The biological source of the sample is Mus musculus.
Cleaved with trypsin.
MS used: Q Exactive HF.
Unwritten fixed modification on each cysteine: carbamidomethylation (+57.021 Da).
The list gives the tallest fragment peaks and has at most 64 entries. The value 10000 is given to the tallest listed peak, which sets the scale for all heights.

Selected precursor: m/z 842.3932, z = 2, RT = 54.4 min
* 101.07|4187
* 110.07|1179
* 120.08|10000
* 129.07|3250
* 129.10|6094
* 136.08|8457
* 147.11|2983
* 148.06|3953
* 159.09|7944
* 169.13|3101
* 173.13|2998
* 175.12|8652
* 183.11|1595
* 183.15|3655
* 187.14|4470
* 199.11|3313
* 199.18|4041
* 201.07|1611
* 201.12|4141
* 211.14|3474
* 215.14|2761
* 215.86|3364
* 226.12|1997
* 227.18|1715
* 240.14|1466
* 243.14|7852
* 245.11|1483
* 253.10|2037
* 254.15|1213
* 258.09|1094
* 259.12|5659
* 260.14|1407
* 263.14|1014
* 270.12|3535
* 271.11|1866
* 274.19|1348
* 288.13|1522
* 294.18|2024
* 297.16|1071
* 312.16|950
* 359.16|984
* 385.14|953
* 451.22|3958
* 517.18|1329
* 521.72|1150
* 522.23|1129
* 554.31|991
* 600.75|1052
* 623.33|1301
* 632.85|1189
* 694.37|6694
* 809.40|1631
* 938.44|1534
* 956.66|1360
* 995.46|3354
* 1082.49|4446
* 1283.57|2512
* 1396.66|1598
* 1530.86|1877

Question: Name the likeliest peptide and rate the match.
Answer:
#1 WTLSNSGEDAYWVR, 0.99

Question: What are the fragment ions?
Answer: {"136.08": "Imm-Y", "159.09": "Imm-W", "175.12": "y1", "260.14": "a2", "270.12": "b2-H2O", "274.19": "y2", "288.13": "b2", "623.33": "y4", "694.37": "y5", "809.40": "y6", "938.44": "y7", "995.46": "y8", "1082.49": "y9", "1283.57": "y11", "1396.66": "y12"}

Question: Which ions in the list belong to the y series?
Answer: y1, y2, y4, y5, y6, y7, y8, y9, y11 and y12.